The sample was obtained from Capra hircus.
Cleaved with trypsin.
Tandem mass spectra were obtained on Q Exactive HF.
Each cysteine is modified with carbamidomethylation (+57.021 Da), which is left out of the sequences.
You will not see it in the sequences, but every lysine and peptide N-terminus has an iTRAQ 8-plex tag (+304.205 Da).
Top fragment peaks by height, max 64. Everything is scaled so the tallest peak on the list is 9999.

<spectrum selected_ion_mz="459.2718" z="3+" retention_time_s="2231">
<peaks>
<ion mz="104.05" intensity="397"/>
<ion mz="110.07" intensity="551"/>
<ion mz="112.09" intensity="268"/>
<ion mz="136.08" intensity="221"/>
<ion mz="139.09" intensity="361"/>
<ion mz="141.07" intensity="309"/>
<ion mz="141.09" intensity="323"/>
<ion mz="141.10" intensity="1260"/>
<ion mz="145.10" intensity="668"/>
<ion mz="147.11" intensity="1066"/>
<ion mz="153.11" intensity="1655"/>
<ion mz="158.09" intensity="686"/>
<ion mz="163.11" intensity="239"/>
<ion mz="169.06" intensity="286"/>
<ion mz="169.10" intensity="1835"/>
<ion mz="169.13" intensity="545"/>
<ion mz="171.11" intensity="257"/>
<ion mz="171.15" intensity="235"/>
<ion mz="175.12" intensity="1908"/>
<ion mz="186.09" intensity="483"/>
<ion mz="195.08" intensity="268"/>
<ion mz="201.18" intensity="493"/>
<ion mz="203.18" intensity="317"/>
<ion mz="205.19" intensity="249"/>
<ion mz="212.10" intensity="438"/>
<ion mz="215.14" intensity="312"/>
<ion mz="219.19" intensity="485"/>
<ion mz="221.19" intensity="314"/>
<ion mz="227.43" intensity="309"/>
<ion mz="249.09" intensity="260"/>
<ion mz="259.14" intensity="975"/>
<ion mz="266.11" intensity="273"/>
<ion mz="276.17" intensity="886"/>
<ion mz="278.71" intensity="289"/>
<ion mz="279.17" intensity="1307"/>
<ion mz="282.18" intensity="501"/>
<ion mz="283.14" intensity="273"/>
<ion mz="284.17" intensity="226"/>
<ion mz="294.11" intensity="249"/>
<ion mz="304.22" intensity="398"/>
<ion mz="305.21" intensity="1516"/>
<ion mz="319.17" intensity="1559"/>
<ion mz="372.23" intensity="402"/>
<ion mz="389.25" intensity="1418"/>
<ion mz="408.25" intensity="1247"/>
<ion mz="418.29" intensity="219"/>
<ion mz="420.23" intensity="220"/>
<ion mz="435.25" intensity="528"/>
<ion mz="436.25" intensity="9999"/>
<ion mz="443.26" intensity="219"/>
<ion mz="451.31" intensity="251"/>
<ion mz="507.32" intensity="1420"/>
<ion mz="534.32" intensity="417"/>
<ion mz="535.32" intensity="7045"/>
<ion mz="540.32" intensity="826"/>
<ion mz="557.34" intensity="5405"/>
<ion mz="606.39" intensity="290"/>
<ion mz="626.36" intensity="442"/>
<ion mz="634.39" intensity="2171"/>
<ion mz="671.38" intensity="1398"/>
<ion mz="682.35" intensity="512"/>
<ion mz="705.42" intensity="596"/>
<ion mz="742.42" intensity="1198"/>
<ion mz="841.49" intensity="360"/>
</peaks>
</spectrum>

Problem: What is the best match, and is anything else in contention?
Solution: MVVANPALTR
Conf.: 99%
Competing matches: none

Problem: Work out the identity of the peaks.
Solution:
  436.25 b1
  535.32 b2
  557.34 y5
  634.39 b3
  175.12 y1
  169.10 int(PA)
  305.21 intact tag
  507.32 a2
  389.25 y3
  671.38 y6
  279.17 y5^2
  408.25 a1
  742.42 y7
  259.14 y2-NH3
  276.17 y2
  540.32 y5-NH3
  158.09 y1-NH3
  705.42 b4
  282.18 int(PAL)
  186.09 int(AN)
  212.10 int(NP)
  372.23 y3-NH3
  104.05 Imm-M
  841.49 y8
  215.14 int(LT)
  606.39 a3
  283.14 int(ANP)
  112.09 Imm-R-NH3
  171.11 int(VA)
  443.26 y4-NH3

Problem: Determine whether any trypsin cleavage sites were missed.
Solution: Zero missed sites.

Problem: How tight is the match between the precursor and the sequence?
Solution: Theory gives m/z 459.2726; the error is then -1.8 ppm.

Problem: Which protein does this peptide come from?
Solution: Cysteine sulfinic acid decarboxylase (A0A8C2RK48), residues 515 to 524; the same sequence is also encoded elsewhere (other genes: 1).

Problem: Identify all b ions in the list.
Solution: b1, b2, b3 and b4.